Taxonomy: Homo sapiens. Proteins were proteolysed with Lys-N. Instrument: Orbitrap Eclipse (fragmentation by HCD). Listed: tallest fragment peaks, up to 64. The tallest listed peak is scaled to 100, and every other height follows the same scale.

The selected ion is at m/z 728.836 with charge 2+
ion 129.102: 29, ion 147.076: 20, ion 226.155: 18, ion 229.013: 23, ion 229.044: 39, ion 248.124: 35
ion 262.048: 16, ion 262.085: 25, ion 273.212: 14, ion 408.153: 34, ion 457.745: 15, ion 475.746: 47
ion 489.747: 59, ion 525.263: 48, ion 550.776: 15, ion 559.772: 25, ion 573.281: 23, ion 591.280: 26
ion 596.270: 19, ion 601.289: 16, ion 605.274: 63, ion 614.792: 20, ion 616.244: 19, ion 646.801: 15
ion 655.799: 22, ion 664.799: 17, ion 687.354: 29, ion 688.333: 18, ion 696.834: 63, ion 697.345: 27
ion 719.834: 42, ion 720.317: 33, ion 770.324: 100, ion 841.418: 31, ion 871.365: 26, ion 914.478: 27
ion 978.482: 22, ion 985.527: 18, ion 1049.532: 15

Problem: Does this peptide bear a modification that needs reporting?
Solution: Yep: oxidation on M4 and carbamidomethylation on C11.

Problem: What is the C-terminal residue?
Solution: It is glutamine (Q).

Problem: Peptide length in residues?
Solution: Peptide length = 13 residues.

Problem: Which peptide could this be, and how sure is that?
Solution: KPNM[Oxidation]VTPGHAC[Carbamidomethyl]TQ (99%)

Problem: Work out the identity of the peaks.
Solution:
770.32,y7
696.83,p-CH4SO++
605.27,b11++
489.75,b9++
525.26,b10++
719.83,p-H2O++
248.12,y2
408.15,y3
720.32,p-NH3++
841.42,b8
687.35,b6
914.48,b9-CH4SO
871.37,y8
262.09,internal-NM[Oxidation]
978.48,b9
655.80,b12++
147.08,y1
596.27,b11-H2O++
616.24,y5
985.53,b10-CH4SO
226.16,b2
664.80,y12++
646.80,b12-H2O++
1049.53,b10

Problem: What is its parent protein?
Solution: Fructose-bisphosphate aldolase A (ALDOA, P04075), residues 230 to 242.

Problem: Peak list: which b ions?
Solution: b2, b6, b8, b9, b10, b11 and b12.